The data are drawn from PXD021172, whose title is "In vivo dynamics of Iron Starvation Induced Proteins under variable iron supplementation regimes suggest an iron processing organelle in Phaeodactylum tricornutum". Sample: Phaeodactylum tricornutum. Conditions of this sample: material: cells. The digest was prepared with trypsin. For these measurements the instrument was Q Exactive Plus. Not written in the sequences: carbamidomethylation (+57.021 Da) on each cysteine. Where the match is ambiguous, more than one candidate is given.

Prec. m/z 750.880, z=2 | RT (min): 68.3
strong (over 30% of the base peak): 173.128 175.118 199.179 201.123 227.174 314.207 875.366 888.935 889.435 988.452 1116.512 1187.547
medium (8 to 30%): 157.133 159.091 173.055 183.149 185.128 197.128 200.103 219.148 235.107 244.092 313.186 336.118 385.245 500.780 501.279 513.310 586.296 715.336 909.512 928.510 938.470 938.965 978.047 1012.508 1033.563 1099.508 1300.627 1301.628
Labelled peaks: y1+ 175.12; y4+ 586.30; y5+ 715.34; y6+ 875.37; y7+ 988.45; y8+ 1116.51; y9+ 1187.55; y10+ 1300.63; b2+ 201.12; b3+ 314.21; b4+ 385.25; a2+ 173.13; IA-CO internal 157.13; IA internal 185.13; LI-CO internal 199.18; AQ internal 200.10; LI internal 227.17; IAQ internal 313.19; y10+ iso1 1301.63
What it could be:
  SLIAQLCETFYR | 0.99
Modifications: only the fixed ones
Elemental formula: C67H105N17O20S
Bonds covered: 8 of 11
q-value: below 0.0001
Species: Phaeodactylum tricornutum
Order taken from the database: S1-L2, T9-Y11